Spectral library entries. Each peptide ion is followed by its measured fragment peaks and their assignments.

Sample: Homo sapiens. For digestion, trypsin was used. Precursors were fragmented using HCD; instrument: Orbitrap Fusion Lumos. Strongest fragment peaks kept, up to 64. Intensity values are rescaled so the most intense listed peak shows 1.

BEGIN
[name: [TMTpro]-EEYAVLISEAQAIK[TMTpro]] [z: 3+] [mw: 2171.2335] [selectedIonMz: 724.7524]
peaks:
- mass 136.08 | h 0.038 | id immonium Y
- mass 155.08 | h 0.026
- mass 178.40 | h 0.023
- mass 178.40 | h 0.197
- mass 178.41 | h 0.479
- mass 183.08 | h 0.027
- mass 189.09 | h 0.044 | id int(SE-CO)
- mass 199.07 | h 0.021 | id int(SE-H2O)
- mass 199.18 | h 0.038
- mass 200.10 | h 0.047 | id int(AQ)
- mass 217.08 | h 0.070 | id int(SE)
- mass 230.17 | h 0.051
- mass 233.18 | h 0.025
- mass 271.14 | h 0.040 | id int(AQA)
- mass 288.12 | h 0.055 | id int(SEA)
- mass 296.20 | h 0.091 | id int(LIS-H2O)
- mass 305.21 | h 0.043 | id whole tag
- mass 311.13 | h 0.025
- mass 312.15 | h 0.028
- mass 314.21 | h 0.020 | id int(LIS)
- mass 373.25 | h 0.031
- mass 388.29 | h 0.040
- mass 399.20 | h 0.153
- mass 418.30 | h 0.021
- mass 434.26 | h 0.035 | id b1
- mass 448.74 | h 0.276
- mass 450.32 | h 0.035
- mass 451.32 | h 0.771 | id y1
- mass 487.21 | h 0.031
- mass 505.28 | h 0.171
- mass 561.82 | h 0.055
- mass 563.30 | h 0.074 | id b2
- mass 564.40 | h 0.578 | id y2
- mass 596.33 | h 0.030
- mass 598.39 | h 0.031
- mass 605.34 | h 0.024
- mass 618.41 | h 0.057 | id y3-NH3
- mass 635.44 | h 0.343 | id y3
- mass 698.37 | h 0.020 | id a3
- mass 712.43 | h 0.038
- mass 726.36 | h 0.171 | id b3
- mass 731.50 | h 0.046
- mass 745.49 | h 0.028 | id y4-H2O
- mass 746.47 | h 0.086 | id y4-NH3
- mass 763.50 | h 0.131 | id y4
- mass 797.40 | h 0.661 | id b4
- mass 804.92 | h 0.024
- mass 805.43 | h 0.049
- mass 834.54 | h 0.088 | id y5
- mass 840.49 | h 0.030
- mass 860.54 | h 0.101
- mass 868.47 | h 0.032 | id a5
- mass 895.47 | h 0.027
- mass 896.47 | h 1.000 | id b5
- mass 959.61 | h 0.030
- mass 963.58 | h 0.024 | id y6
- mass 1009.55 | h 0.538 | id b6
- mass 1016.63 | h 0.024
- mass 1050.61 | h 0.070 | id y7
- mass 1122.63 | h 0.105 | id b7
- mass 1191.66 | h 0.023 | id b8-H2O
- mass 1192.66 | h 0.024 | id b8-H2O isotope
- mass 1210.67 | h 0.024
- mass 1821.45 | h 0.027
END
Assignment confidence: 99%

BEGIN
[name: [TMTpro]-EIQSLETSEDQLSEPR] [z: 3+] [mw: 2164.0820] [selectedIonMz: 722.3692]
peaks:
- mass 149.46 | h 0.058
- mass 149.47 | h 0.073
- mass 149.48 | h 0.085
- mass 149.49 | h 0.086
- mass 149.49 | h 0.087
- mass 149.50 | h 0.113
- mass 149.50 | h 0.079
- mass 149.51 | h 0.174
- mass 149.51 | h 0.167
- mass 149.52 | h 0.283
- mass 149.52 | h 0.322
- mass 149.53 | h 0.290
- mass 149.53 | h 0.753
- mass 149.54 | h 0.845
- mass 149.54 | h 0.389
- mass 149.55 | h 0.311
- mass 149.55 | h 0.332
- mass 149.56 | h 0.181
- mass 149.57 | h 0.194
- mass 149.57 | h 0.100
- mass 149.57 | h 0.104
- mass 149.58 | h 0.099
- mass 149.58 | h 0.080
- mass 149.59 | h 0.101
- mass 149.60 | h 0.080
- mass 149.61 | h 0.059
- mass 149.62 | h 0.060
- mass 171.08 | h 0.061
- mass 173.13 | h 0.155
- mass 175.12 | h 0.131 | id y1
- mass 178.41 | h 0.451
- mass 198.09 | h 0.063
- mass 213.09 | h 0.063
- mass 243.13 | h 0.064 | id int(LE)
- mass 255.14 | h 0.136 | id y2-NH3
- mass 272.17 | h 1.000 | id y2
- mass 300.12 | h 0.058
- mass 338.20 | h 0.090
- mass 372.71 | h 0.318
- mass 381.72 | h 0.101
- mass 401.21 | h 0.134 | id y3
- mass 429.26 | h 0.090
- mass 434.26 | h 0.453 | id b1
- mass 488.25 | h 0.345 | id y4
- mass 547.34 | h 0.491 | id b2
- mass 564.37 | h 0.062
- mass 601.33 | h 0.174 | id y5
- mass 675.40 | h 0.414 | id b3
- mass 712.36 | h 0.079 | id y6-NH3
- mass 729.39 | h 0.256 | id y6
- mass 744.42 | h 0.493 | id b4-H2O
- mass 762.43 | h 0.632 | id b4
- mass 844.41 | h 0.297 | id y7
- mass 857.50 | h 0.086 | id b5-H2O
- mass 875.52 | h 0.205 | id b5
- mass 973.46 | h 0.190 | id y8
- mass 1004.56 | h 0.261 | id b6
- mass 1060.49 | h 0.280 | id y9
- mass 1105.60 | h 0.083 | id b7
- mass 1161.54 | h 0.306 | id y10
- mass 1272.57 | h 0.092 | id y11-H2O
- mass 1273.57 | h 0.096 | id y11-H2O isotope
- mass 1290.58 | h 0.183 | id y11
- mass 1291.58 | h 0.186 | id y11 isotope
END
Assignment confidence: 99%